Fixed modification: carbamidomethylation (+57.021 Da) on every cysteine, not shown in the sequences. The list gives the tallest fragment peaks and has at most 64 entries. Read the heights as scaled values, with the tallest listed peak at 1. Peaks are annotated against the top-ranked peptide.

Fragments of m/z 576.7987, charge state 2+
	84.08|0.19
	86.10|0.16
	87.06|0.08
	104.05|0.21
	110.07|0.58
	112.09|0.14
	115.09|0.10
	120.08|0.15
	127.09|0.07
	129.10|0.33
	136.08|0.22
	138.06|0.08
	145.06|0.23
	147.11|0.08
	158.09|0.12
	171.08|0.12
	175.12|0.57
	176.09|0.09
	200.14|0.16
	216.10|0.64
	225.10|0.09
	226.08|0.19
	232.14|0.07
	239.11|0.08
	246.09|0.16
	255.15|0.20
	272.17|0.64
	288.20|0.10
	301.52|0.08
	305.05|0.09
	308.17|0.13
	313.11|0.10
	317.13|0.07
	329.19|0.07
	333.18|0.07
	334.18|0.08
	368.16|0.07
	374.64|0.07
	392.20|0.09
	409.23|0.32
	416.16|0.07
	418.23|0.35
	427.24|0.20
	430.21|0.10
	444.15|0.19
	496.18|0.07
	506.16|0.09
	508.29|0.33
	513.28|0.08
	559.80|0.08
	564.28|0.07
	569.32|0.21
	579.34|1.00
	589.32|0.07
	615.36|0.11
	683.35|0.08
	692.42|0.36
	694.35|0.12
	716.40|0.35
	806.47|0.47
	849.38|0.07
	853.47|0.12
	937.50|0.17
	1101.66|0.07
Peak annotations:
- 86.10: immonium L/I
- 87.06: immonium N
- 104.05: immonium M
- 110.07: immonium H
- 112.09: immonium R-NH3
- 145.06: b2
- 158.09: y1-NH3
- 175.12: y1
- 216.10: b3
- 246.09: internal-MN
- 255.15: y2-NH3
- 272.17: y2
- 308.17: internal-AVH
- 317.13: internal-AMN
- 392.20: y3-NH3
- 409.23: y3
- 444.15: b5-NH3
- 508.29: y4
- 579.34: y5
- 692.42: y6
- 806.47: y7
- 937.50: y8
Candidate: SGAMNIAVHPR (strong)
Calculated monoisotopic mass: 1151.5870 Da; Backbone bonds with an ion: 9 of 10

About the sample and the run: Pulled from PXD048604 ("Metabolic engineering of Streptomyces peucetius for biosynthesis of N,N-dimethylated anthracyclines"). Species of origin: Streptomyces peucetius subsp. caesius. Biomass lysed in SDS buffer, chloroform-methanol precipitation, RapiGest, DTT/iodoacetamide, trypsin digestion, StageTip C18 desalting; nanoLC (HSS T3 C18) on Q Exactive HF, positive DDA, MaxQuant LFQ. Digest: trypsin. For these measurements the instrument was Q Exactive HF and fragmentation was done by HCD.